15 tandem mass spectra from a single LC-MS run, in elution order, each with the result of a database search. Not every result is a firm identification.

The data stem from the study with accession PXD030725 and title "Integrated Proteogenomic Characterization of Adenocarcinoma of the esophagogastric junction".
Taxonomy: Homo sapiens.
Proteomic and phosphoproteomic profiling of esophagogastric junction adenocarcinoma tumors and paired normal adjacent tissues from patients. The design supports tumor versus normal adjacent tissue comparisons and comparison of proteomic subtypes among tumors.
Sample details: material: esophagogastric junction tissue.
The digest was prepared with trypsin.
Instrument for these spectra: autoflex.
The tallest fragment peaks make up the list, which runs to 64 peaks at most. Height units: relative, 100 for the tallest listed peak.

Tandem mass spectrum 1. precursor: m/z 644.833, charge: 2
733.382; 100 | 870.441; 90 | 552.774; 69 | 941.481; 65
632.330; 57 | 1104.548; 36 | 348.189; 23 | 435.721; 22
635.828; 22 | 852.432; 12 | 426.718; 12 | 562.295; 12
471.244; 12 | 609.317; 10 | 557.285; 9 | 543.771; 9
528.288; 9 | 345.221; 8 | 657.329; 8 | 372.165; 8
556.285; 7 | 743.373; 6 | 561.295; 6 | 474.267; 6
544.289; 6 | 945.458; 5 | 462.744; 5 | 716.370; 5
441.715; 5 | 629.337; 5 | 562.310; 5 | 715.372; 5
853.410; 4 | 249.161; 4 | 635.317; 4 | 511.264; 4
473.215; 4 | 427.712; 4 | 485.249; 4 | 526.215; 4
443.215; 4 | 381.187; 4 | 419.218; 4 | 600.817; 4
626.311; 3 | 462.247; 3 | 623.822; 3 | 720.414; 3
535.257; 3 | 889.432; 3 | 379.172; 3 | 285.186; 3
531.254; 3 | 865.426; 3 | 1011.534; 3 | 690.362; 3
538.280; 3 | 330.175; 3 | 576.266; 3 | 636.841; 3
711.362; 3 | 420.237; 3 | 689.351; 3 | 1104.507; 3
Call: AIYAHTASEGLR
Reliability: 99%
Close rivals: -
Fragment ions: 345.221 -> y(3) | 348.189 -> b(3) | 372.165 -> internal-YAH | 381.187 -> internal-AHTA | 426.718 -> y(8)-H2O++ | 435.721 -> y(8)++ | 462.247 -> y(9)-H2O++ | 471.244 -> y(9)++ | 473.215 -> internal-YAHT | 474.267 -> y(4) | 485.249 -> internal-IYAH | 528.288 -> a(5) | 538.280 -> b(5)-H2O | 543.771 -> y(10)-H2O++ | 552.774 -> y(10)++ | 556.285 -> b(5) | 561.295 -> y(5) | 609.317 -> y(11)++ | 629.337 -> a(6) | 632.330 -> y(6) | 635.828 -> precursor-H2O++ | 657.329 -> b(6) | 715.372 -> y(7)-H2O | 716.370 -> y(7)-NH3 | 733.382 -> y(7) | 852.432 -> y(8)-H2O | 853.410 -> y(8)-NH3 | 870.441 -> y(8) | 941.481 -> y(9) | 1104.548 -> y(10)

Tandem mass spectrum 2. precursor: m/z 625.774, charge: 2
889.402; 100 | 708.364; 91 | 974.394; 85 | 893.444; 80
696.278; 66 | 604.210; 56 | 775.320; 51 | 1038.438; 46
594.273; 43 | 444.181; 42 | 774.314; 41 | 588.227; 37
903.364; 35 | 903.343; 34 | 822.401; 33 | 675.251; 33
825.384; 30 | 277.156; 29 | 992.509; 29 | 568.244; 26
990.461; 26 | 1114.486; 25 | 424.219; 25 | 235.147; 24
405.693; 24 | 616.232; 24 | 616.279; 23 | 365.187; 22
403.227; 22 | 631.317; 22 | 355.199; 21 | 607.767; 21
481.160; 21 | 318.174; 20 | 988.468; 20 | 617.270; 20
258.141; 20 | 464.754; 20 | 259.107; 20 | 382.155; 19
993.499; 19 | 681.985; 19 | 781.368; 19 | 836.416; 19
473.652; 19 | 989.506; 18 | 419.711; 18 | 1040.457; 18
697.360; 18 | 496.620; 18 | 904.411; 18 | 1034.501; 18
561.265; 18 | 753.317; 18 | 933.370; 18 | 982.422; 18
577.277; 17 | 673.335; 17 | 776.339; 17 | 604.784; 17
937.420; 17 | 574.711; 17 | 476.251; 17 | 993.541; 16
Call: YLAEVAC[Carbamidomethyl]GD[Dehydrated]DR
Reliability: 45%
Close rivals: YLAEVAC[Carbamidomethyl]GDD[Dehydrated]R [45%]
The peaks do not settle the modification site.
Fragment ions for the leading candidate: 277.156 -> b(2) | 444.181 -> y(4) | 604.210 -> y(5) | 617.270 -> precursor-NH3++ | 675.251 -> y(6) | 774.314 -> y(7) | 903.364 -> y(8) | 974.394 -> y(9)

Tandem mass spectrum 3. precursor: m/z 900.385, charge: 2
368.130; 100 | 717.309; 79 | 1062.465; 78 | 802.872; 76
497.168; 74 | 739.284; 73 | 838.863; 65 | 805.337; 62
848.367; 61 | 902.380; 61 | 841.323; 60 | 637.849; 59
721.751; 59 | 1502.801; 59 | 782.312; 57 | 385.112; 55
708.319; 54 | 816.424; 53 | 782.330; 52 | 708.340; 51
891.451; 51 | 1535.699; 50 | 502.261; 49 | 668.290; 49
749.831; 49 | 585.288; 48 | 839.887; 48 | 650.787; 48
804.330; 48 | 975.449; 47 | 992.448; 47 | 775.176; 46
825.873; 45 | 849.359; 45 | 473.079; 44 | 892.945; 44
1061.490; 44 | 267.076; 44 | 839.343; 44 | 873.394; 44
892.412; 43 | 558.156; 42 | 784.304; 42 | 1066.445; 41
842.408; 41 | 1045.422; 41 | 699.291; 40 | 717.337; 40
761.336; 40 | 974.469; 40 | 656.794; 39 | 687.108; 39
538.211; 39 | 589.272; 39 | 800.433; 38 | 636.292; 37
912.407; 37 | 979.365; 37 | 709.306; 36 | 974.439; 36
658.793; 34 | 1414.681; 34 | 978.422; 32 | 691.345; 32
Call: KC[Carbamidomethyl]NQWSGLSEGSVTC[Carbamidomethyl]S
Reliability: 45%
Close rivals: -
Fragment ions: 658.793 -> b(12)-H2O++ | 699.291 -> b(5)-H2O | 708.319 -> b(13)-H2O++ | 717.309 -> b(5) | 717.337 -> b(13)++ | 739.284 -> y(7) | 804.330 -> b(6) | 838.863 -> b(15)-H2O++ | 839.343 -> b(15)-NH3++ | 974.439 -> b(8) | 978.422 -> y(10)-H2O | 1061.490 -> b(9)

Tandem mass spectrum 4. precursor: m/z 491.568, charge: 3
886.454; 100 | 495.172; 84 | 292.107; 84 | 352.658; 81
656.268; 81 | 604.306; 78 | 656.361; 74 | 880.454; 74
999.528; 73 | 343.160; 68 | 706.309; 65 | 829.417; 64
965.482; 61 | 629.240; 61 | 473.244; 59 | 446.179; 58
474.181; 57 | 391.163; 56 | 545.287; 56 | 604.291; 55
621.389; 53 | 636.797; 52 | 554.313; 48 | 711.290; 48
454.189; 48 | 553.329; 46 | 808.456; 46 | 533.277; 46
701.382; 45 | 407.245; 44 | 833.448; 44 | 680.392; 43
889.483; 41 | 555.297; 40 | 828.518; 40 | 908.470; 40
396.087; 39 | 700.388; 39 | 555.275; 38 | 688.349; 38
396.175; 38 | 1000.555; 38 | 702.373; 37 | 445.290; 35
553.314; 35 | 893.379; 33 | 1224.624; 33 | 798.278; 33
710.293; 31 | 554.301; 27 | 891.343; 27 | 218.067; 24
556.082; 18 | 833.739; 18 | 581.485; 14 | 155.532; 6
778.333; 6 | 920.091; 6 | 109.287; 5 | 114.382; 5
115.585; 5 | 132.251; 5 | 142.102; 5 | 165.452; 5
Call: AC[Carbamidomethyl]NQLGQ[Deamidated]FLQHR
Reliability: 30%
Close rivals: AC[Carbamidomethyl]NQLGQFLQ[Deamidated]HR [10%]
The peaks do not settle the modification site.
Fragment ions for the leading candidate: 446.179 -> a(4) | 474.181 -> b(4) | 553.314 -> y(4) | 700.388 -> y(5) | 829.417 -> y(6) | 886.454 -> y(7) | 999.528 -> y(8) | 1224.624 -> y(10)-NH3

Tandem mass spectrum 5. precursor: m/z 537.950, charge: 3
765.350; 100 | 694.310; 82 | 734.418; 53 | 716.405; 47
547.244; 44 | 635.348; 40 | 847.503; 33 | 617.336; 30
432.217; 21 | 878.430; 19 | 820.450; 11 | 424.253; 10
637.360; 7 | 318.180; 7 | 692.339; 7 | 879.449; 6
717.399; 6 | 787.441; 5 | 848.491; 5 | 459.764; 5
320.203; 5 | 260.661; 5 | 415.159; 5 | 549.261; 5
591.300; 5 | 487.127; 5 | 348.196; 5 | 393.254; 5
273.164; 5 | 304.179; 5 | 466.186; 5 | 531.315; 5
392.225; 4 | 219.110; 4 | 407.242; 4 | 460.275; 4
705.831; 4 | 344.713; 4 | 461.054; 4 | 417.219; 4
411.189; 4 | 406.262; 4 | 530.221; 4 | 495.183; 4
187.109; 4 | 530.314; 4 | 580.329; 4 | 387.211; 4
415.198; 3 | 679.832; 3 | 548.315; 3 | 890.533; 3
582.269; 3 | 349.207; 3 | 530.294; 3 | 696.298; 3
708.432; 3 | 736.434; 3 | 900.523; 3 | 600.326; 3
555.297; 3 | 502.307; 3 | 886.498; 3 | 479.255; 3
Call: PLHSLSVLAFDQER
Reliability: 99%
Close rivals: -
Fragment ions: 187.109 -> internal-SV | 219.110 -> internal-AF | 318.180 -> b(6)++ | 320.203 -> a(3) | 348.196 -> b(3) | 417.219 -> b(4)-H2O | 424.253 -> b(8)++ | 432.217 -> y(3) | 530.221 -> y(4)-NH3 | 547.244 -> y(4) | 548.315 -> b(5) | 617.336 -> b(6)-H2O | 635.348 -> b(6) | 694.310 -> y(5) | 716.405 -> b(7)-H2O | 734.418 -> b(7) | 765.350 -> y(6) | 847.503 -> b(8) | 878.430 -> y(7) | 900.523 -> b(9)-H2O

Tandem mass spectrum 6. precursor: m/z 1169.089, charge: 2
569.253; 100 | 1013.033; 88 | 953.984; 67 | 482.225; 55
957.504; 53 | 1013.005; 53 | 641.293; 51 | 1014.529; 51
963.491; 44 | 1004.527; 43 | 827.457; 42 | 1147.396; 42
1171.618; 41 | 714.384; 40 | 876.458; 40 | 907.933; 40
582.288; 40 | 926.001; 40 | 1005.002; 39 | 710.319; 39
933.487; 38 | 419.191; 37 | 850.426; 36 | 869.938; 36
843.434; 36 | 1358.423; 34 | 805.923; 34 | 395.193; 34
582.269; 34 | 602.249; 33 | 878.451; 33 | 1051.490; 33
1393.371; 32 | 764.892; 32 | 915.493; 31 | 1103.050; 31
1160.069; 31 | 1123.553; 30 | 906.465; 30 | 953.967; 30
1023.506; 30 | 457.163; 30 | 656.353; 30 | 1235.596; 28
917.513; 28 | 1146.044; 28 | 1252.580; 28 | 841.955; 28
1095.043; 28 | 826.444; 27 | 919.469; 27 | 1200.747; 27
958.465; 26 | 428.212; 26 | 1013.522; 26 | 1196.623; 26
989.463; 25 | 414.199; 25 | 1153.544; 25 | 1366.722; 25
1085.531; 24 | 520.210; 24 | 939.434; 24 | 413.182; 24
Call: AVDQSVLLMKPDAELSASSVYN
Reliability: 75%
Close rivals: -
Fragment ions: 395.193 -> y(3) | 414.199 -> b(4) | 482.225 -> y(4) | 569.253 -> y(5) | 582.288 -> b(6)-H2O | 805.923 -> b(15)++ | 876.458 -> b(17)-NH3++ | 919.469 -> b(18)-H2O++ | 953.984 -> y(18)-NH3++ | 957.504 -> b(9) | 963.491 -> b(19)-NH3++ | 1013.005 -> b(20)-NH3++ | 1103.050 -> b(21)++ | 1160.069 -> precursor-H2O++ | 1252.580 -> y(12)

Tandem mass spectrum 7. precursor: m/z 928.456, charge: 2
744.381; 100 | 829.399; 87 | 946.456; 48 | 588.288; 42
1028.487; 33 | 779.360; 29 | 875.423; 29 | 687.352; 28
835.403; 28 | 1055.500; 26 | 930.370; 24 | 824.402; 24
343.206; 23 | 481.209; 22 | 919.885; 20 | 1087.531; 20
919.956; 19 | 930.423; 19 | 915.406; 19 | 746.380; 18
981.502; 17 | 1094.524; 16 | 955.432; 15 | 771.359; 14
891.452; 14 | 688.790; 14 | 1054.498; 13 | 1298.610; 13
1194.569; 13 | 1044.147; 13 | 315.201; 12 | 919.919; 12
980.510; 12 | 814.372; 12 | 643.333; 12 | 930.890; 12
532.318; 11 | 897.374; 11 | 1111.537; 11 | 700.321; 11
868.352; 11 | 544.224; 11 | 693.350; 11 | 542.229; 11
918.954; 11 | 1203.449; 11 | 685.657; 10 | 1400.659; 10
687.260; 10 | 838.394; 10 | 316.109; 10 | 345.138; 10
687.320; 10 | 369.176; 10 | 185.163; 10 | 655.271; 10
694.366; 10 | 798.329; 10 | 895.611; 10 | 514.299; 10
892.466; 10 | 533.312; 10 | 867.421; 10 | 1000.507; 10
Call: VLFATETFAMGVNMPAR picked at isotope +1
Reliability: 99%
Close rivals: -
Fragment ions: 185.163 -> a(2) | 343.206 -> y(3) | 514.299 -> b(5)-H2O | 532.318 -> b(5) | 588.288 -> y(5) | 643.333 -> b(6)-H2O | 687.352 -> y(6) | 744.381 -> y(7) | 875.423 -> y(8) | 891.452 -> b(8)-H2O | 918.954 -> precursor-H2O++ | 946.456 -> y(9) | 980.510 -> b(9) | 1111.537 -> b(10) | 1194.569 -> y(11)

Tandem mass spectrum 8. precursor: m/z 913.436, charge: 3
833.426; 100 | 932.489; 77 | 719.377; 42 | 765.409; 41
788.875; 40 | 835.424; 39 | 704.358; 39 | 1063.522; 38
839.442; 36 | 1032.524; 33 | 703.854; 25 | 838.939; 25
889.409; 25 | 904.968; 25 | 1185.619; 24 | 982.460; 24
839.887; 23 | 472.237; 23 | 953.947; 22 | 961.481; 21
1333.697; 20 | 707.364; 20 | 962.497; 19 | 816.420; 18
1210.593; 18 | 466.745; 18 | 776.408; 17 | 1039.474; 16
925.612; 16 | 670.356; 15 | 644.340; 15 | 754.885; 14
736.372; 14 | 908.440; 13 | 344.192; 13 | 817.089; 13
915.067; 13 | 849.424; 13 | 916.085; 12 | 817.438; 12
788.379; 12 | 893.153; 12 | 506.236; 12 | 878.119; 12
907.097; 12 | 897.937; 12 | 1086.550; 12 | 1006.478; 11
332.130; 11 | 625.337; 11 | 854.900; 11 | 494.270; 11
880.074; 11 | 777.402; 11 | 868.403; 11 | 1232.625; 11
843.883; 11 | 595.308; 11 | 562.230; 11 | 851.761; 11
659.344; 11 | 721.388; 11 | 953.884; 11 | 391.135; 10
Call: RPN[Deamidated]GDIVGYLVTC[Carbamidomethyl]EMAQGGGPATAFR
Reliability: 75%
Close rivals: -
Fragment ions: 472.237 -> y(10)-H2O++ | 494.270 -> y(4) | 644.340 -> y(6)-H2O | 719.377 -> y(7) | 736.372 -> b(7)-NH3 | 776.408 -> y(8) | 788.379 -> b(14)++ | 833.426 -> y(9) | 889.409 -> b(16)++ | 961.481 -> y(10) | 1032.524 -> y(11) | 1086.550 -> b(10) | 1185.619 -> b(11)

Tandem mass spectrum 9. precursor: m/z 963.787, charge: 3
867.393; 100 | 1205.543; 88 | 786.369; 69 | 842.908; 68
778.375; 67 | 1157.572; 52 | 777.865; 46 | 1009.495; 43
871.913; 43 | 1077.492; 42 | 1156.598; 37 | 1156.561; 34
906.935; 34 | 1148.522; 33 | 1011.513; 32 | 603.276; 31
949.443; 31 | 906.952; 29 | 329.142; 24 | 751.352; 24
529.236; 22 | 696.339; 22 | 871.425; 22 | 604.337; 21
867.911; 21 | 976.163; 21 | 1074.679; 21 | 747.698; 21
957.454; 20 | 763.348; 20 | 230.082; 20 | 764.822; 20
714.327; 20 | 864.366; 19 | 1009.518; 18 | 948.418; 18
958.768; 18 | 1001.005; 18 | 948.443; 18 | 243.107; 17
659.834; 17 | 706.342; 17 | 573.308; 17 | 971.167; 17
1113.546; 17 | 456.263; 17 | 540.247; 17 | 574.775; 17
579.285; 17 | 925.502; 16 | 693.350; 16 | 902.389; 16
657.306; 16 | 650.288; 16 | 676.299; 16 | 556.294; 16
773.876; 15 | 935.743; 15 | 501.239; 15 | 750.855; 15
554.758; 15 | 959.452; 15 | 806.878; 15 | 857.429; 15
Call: DNVPFHSLVFPC[Carbamidomethyl]SALGAEDNYTLVSH
Reliability: 90%
Close rivals: -
Fragment ions: 243.107 -> y(2) | 329.142 -> b(3) | 574.775 -> y(10)++ | 603.276 -> y(11)++ | 750.855 -> b(13)++ | 751.352 -> b(13)++ 13C | 777.865 -> b(14)-NH3++ | 786.369 -> b(14)++ | 842.908 -> b(15)++ | 867.393 -> y(16)++ | 871.425 -> b(16)++ | 906.935 -> b(17)++ | 948.443 -> y(8) | 1009.518 -> b(9) | 1077.492 -> y(9) | 1148.522 -> y(10) | 1156.561 -> b(10) | 1205.543 -> y(11)

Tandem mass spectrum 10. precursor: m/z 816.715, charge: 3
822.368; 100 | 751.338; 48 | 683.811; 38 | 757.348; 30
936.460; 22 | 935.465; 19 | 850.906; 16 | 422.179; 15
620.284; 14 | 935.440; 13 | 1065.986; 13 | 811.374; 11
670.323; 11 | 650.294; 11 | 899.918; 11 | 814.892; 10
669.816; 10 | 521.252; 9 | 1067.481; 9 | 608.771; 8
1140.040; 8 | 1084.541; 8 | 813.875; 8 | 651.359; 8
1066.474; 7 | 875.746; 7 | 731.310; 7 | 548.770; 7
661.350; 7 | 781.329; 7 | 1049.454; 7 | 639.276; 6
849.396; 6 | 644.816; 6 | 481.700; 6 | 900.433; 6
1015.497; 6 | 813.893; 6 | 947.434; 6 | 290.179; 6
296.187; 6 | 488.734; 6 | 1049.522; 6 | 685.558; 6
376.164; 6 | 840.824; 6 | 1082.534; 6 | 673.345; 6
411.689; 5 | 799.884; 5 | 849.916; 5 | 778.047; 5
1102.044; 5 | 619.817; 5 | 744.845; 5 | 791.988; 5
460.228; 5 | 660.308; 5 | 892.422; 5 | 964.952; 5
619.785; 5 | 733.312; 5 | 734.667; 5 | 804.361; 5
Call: [Carbamidomethyl]-IFYPHNFFDQFLATEVC[Carbamidomethyl]SR
Reliability: 60%
Close rivals: -
Fragment ions: 411.689 -> y(7)++ | 422.179 -> y(3) | 488.734 -> b(7)++ | 521.252 -> y(4) | 619.785 -> b(9)++ | 650.294 -> y(5) | 683.811 -> b(10)++ | 751.338 -> y(6) | 757.348 -> b(11)++ | 804.361 -> y(7)-H2O | 811.374 -> b(6)-H2O | 813.893 -> b(12)++ | 822.368 -> y(7) | 849.396 -> b(13)++ | 899.918 -> b(14)++ | 935.465 -> y(8) | 936.460 -> y(8) 13C | 1065.986 -> y(17)++ | 1082.534 -> y(9)

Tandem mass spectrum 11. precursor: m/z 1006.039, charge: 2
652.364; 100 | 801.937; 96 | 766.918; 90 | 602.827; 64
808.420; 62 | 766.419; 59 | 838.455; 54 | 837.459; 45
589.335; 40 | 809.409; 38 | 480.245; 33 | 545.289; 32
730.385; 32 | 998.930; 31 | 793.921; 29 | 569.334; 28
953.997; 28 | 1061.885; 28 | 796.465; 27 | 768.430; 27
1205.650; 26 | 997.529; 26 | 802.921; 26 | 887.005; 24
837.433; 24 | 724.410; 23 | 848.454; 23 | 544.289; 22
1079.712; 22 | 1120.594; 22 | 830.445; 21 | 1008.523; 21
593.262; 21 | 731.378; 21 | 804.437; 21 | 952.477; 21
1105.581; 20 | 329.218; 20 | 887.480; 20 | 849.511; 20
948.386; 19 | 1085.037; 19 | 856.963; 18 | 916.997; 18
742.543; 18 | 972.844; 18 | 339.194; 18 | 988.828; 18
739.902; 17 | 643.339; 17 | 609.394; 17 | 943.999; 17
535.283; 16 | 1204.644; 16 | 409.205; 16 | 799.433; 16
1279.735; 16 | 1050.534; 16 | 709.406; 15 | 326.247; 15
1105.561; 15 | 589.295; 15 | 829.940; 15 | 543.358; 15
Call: ALC[Carbamidomethyl]HLNVPVTVVLDAAVGY
Reliability: 75%
Close rivals: -
Fragment ions: 409.205 -> y(4) | 480.245 -> y(5) | 544.289 -> b(10)-H2O++ | 602.827 -> b(11)++ | 609.394 -> internal-PVTVVL | 652.364 -> b(12)++ | 766.419 -> b(14)++ | 766.918 -> b(14)++ 13C | 801.937 -> b(15)++ | 808.420 -> b(7) | 837.459 -> b(16)++ | 887.005 -> b(17)++ | 997.529 -> precursor-NH3++ | 1105.581 -> b(10) | 1204.644 -> b(11)

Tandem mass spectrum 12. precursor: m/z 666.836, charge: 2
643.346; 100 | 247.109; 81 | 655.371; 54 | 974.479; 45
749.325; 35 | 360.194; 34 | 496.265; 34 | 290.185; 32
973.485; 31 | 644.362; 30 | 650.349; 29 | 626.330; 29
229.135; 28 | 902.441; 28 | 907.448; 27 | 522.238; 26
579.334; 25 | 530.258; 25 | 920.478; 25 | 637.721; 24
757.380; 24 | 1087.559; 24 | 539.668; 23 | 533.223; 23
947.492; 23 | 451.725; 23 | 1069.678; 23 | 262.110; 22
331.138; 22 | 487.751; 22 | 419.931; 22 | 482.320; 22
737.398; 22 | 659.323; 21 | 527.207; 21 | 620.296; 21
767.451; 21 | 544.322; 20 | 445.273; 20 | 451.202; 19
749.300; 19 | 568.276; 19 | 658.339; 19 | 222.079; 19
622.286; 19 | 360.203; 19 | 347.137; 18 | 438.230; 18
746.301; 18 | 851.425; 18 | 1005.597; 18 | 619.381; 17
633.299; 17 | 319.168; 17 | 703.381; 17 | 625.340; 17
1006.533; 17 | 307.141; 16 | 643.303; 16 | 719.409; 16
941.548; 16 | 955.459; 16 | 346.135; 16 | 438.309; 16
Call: M[Oxidation]ATPLLMQALPM
Reliability: 70%
Close rivals: -
Fragment ions: 247.109 -> y(2) | 360.194 -> y(3) | 530.258 -> b(5) | 625.340 -> b(6)-H2O | 643.346 -> b(6) | 902.441 -> b(8) | 955.459 -> b(9)-H2O | 973.485 -> b(9)

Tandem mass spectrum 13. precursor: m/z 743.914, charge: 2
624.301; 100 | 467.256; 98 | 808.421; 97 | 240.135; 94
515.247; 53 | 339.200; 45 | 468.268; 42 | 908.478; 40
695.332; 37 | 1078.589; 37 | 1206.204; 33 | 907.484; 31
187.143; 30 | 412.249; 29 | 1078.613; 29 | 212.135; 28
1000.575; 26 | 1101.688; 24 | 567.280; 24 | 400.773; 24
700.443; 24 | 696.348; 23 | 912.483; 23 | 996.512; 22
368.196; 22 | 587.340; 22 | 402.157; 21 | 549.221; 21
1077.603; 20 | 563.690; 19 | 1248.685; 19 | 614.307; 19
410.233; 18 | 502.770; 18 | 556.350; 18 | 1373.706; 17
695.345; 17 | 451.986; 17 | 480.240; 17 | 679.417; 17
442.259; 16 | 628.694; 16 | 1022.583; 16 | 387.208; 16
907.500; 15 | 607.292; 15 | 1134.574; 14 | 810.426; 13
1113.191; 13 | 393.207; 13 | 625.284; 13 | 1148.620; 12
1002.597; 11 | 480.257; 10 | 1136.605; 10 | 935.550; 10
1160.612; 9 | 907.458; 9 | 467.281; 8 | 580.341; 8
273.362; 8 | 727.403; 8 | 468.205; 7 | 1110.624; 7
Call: [Delta:H(2)C(2)]-VNVAGLVLAGSADFK
Reliability: 90%
Close rivals: -
Fragment ions: 212.135 -> a(2) | 240.135 -> b(2) | 339.200 -> b(3) | 393.207 -> b(4)-NH3 | 410.233 -> b(4) | 467.256 -> b(5) | 480.240 -> y(4) | 567.280 -> y(5) | 580.341 -> b(6) | 624.301 -> y(6) | 679.417 -> b(7) | 695.332 -> y(7) | 808.421 -> y(8) | 907.484 -> y(9) | 1077.603 -> y(11) | 1078.613 -> b(12) | 1148.620 -> y(12)

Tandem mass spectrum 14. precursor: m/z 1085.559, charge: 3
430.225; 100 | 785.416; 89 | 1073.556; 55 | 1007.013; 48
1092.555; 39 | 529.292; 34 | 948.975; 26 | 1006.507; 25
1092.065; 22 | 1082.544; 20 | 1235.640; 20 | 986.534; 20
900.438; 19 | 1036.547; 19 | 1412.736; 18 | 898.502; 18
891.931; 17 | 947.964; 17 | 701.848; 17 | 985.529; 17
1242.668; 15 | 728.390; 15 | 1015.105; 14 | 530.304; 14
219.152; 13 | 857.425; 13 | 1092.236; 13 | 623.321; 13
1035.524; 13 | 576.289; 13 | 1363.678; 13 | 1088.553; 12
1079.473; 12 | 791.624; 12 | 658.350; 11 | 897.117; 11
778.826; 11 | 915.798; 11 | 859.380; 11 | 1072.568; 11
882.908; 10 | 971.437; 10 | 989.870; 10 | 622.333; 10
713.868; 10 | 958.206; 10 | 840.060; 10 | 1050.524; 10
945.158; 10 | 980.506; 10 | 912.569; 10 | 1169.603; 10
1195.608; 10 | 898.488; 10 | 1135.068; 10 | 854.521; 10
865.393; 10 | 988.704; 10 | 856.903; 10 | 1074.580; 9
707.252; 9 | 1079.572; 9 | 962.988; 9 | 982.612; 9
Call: ASLDRPFTNLESAFYSIVGLSSLGAQVPDAK picked at isotope +1
Reliability: 75%
Close rivals: ASLDRPFTN[Deamidated]LESAFYSIVGLSSLGAQVPDAK [10%]
The 1 Da shift has two readings: isotope or deamidation.
Fragment ions for the leading candidate: 430.225 -> y(4) | 529.292 -> y(5) | 622.333 -> b(6)-H2O | 623.321 -> b(6)-NH3 | 701.848 -> b(13)++ | 728.390 -> y(7) | 785.416 -> y(8) | 856.903 -> b(15)++ | 891.931 -> b(16)-NH3++ | 898.502 -> y(9) | 900.438 -> b(16)++ | 947.964 -> b(17)-H2O++ | 985.529 -> y(10) | 986.534 -> y(10) 13C | 1006.507 -> b(18)++ | 1007.013 -> b(18)++ 13C | 1072.568 -> y(11) | 1079.572 -> precursor-NH3+++ | 1082.544 -> b(20)-H2O++ | 1135.068 -> b(21)++ | 1169.603 -> b(22)-H2O++ | 1242.668 -> y(13) | 1412.736 -> b(27)++

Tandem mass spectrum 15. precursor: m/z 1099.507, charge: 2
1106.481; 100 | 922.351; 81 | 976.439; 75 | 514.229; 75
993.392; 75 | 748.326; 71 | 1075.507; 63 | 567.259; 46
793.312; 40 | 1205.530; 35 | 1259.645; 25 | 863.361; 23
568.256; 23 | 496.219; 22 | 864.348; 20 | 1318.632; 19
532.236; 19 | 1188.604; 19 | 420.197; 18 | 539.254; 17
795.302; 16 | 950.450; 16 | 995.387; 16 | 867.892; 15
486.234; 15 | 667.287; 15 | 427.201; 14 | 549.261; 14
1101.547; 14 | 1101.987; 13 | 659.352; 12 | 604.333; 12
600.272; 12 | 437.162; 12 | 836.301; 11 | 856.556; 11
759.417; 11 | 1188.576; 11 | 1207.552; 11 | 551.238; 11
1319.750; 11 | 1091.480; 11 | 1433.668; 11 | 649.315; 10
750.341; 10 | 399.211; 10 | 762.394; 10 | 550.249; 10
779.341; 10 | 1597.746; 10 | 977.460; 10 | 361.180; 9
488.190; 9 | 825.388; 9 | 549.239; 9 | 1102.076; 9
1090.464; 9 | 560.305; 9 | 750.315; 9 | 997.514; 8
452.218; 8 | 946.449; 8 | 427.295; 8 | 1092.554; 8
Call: C[Carbamidomethyl]VALSAYDLVLAEDEEMNR
Reliability: 99%
Close rivals: -
Fragment ions: 420.197 -> y(3) | 437.162 -> internal-SAYD | 549.239 -> y(4) | 793.312 -> y(6) | 825.388 -> y(14)-H2O++ | 922.351 -> y(7) | 993.392 -> y(8) | 1092.554 -> b(10) | 1106.481 -> y(9) | 1205.530 -> y(10) | 1318.632 -> y(11) | 1433.668 -> y(12)